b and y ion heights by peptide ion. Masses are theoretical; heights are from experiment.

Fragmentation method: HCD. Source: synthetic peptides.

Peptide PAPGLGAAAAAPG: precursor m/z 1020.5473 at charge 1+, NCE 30
#1 169.097 : 70 "b2"
#2 244.129 : 350 "y3"
#3 315.166 : 140 "y4"
#4 323.171 : 120 "b4"
#5 436.255 : 210 "b5"
#6 493.277 : 250 "b6"
#7 564.314 : 539 "b7"
#8 635.351 : 509 "b8"
#9 706.388 : 839 "b9"
#10 777.425 : 999 "b10"
#11 852.457 : 380 "y11"

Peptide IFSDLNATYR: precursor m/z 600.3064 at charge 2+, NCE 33
#1 175.119 : 110 "y1"
#2 261.160 : 110 "b2"
#3 338.182 : 30 "y2"
#4 348.192 : 10 "b3"
#5 439.230 : 30 "y3"
#6 463.219 : 20 "b4"
#7 510.267 : 80 "y4"
#8 624.310 : 170 "y5"
#9 737.394 : 270 "y6"
#10 852.421 : 140 "y7"
#11 939.453 : 999 "y8"
#12 1086.521 : 250 "y9"

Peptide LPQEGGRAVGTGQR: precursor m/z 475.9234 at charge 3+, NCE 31
#1 175.119 : 43 "y1"
#2 211.144 : 43 "b2"
#3 360.199 : 14 "y3"
#4 451.252 : 14 "y9++"
#5 479.762 : 246 "y10++"
#6 518.268 : 72 "y5"
#7 544.284 : 680 "y11++"
#8 608.313 : 999 "y12++"
#9 617.337 : 14 "y6"
#10 656.839 : 724 "y13++"
#11 688.374 : 14 "y7"

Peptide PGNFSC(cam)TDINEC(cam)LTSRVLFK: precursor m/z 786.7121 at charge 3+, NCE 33
#1 147.113 : 579 "y1"
#2 155.081 : 420 "b2"
#3 269.124 : 999 "b3"
#4 294.181 : 529 "y2"
#5 407.265 : 70 "y3"
#6 416.193 : 210 "b4"
#7 503.225 : 150 "b5"
#8 562.318 : 50 "y9++"
#9 683.861 : 70 "y11++"
#10 740.403 : 260 "y12++"
#11 749.467 : 290 "y6"
#12 848.440 : 170 "y14++"
#13 850.515 : 490 "y7"
#14 879.330 : 559 "b8"
#15 928.456 : 290 "y15++"
#16 971.972 : 559 "y16++"
#17 992.414 : 80 "b9"
#18 1045.506 : 200 "y17++"
#19 1106.512 : 70 "b19++"
#20 1123.629 : 340 "y9"
#21 1131.038 : 250 "y19++"
#22 1252.672 : 200 "y10"
#23 1366.715 : 200 "y11"

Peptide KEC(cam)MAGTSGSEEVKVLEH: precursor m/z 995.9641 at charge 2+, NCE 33
#1 156.077 : 999 "y1"
#2 258.145 : 70 "b2"
#3 285.119 : 290 "y2"
#4 398.203 : 330 "y3"
#5 418.175 : 100 "b3"
#6 497.272 : 160 "y4"
#7 549.216 : 100 "b4"
#8 620.253 : 160 "b5"
#9 625.367 : 190 "y5"
#10 634.250 : 40 "b12++"
#11 677.275 : 40 "b6"
#12 724.435 : 60 "y6"
#13 747.832 : 30 "b14++"
#14 778.322 : 110 "b7"
#15 797.366 : 120 "b15++"
#16 853.478 : 30 "y7"
#17 853.908 : 100 "b16++"
#18 865.354 : 40 "b8"
#19 867.395 : 60 "y16++"
#20 918.429 : 70 "b17++"
#21 922.376 : 30 "b9"
#22 1069.552 : 30 "y9"
#23 1126.574 : 70 "y10"
#24 1138.450 : 50 "b11"
#25 1213.606 : 80 "y11"
#26 1267.493 : 120 "b12"
#27 1366.561 : 150 "b13"
#28 1371.675 : 80 "y13"
#29 1442.712 : 60 "y14"
#30 1593.725 : 30 "b15"

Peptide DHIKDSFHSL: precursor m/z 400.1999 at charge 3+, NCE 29
#1 110.071 : 350 "imm. H"
#2 132.102 : 270 "y1"
#3 219.134 : 280 "y2"
#4 247.640 : 80 "b4++"
#5 253.093 : 999 "b2"
#6 295.650 : 20 "y5++"
#7 305.153 : 150 "b5++"
#8 348.669 : 20 "b6++"
#9 356.193 : 160 "y3"
#10 366.177 : 300 "b3"
#11 417.211 : 80 "y7++"
#12 473.753 : 90 "y8++"
#13 490.733 : 250 "b8++"
#14 494.272 : 40 "b4"
#15 503.261 : 80 "y4"
#16 534.249 : 180 "b9++"
#17 542.283 : 20 "y9++"
#18 590.293 : 130 "y5"
#19 609.299 : 40 "b5"
#20 705.320 : 140 "y6"
#21 833.415 : 90 "y7"
#22 843.400 : 50 "b7"

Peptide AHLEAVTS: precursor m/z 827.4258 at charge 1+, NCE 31
#1 209.103 : 999 "b2"
#2 322.187 : 769 "b3"
#3 451.230 : 629 "b4"
#4 522.267 : 929 "b5"
#5 621.336 : 709 "b6"
#6 722.383 : 110 "b7"
#7 756.389 : 30 "y7"